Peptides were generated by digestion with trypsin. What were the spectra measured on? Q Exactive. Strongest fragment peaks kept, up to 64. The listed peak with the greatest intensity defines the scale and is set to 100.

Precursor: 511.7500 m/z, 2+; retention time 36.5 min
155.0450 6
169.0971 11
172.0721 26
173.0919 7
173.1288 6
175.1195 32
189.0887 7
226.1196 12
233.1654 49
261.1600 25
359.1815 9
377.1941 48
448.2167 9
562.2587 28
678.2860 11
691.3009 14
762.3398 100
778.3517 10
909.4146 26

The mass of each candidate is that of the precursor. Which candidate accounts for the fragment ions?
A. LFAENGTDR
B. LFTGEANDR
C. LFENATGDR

(A)
Count of matched b and y ions: 7 for A, 4 for B and 5 for C.

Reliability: very strong, 99%
Annotation: 172.0721 int. NG | 175.1195 y1 | 233.1654 a2 | 261.1600 b2 | 448.2167 y4 | 562.2587 y5 | 691.3009 y6 | 762.3398 y7 | 909.4146 y8